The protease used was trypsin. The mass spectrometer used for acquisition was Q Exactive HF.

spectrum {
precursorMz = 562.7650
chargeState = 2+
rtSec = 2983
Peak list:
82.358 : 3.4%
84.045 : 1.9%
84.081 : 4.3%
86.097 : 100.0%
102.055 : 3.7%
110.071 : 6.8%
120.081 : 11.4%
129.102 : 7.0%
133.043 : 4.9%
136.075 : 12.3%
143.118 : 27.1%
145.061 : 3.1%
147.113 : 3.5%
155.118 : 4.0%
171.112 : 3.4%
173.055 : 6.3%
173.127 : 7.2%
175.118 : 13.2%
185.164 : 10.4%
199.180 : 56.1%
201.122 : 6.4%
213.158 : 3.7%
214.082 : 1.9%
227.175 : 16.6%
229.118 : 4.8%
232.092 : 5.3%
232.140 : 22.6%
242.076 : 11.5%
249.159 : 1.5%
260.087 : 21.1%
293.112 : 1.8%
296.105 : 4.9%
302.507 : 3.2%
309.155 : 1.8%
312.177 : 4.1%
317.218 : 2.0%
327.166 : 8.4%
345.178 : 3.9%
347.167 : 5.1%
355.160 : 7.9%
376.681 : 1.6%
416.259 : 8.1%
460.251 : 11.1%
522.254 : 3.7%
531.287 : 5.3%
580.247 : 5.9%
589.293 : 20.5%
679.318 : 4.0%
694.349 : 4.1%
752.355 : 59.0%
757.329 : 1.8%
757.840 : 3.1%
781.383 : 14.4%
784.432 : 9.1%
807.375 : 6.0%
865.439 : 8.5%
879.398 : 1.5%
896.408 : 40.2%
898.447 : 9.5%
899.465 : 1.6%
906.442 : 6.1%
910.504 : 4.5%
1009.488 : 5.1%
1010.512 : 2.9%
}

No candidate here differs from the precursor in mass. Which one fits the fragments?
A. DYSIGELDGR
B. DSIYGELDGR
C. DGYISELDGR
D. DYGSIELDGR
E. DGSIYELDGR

(E)
How many b and y ions does each candidate match? 6 for A, 6 for B, 7 for C, 6 for D and 11 for E.

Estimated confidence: very high, 99%
Ions assigned:
m/z 175.118: y1
m/z 232.140: y2
m/z 347.167: y3
m/z 460.251: y4
m/z 589.293: y5
m/z 752.355: y6
m/z 376.681: y6^2+
m/z 865.439: y7
m/z 1009.488: y9
m/z 173.055: b2
m/z 260.087: b3
m/z 242.076: b3-H2O
m/z 355.160: b4-H2O
m/z 145.061: a2
m/z 232.092: a3
m/z 173.127: int. SI-CO
m/z 201.122: int. SI
m/z 229.118: int. LD
m/z 293.112: int. YE
m/z 84.045: E-H2O immonium
m/z 86.097: L/I immonium
m/z 102.055: E immonium
m/z 136.075: Y immonium
Likely interfering peptide: LLDSYDLQR (2+), giving b2 227.175, y3 416.259, y4 531.287, y5 694.349, y6 781.383, y7 896.408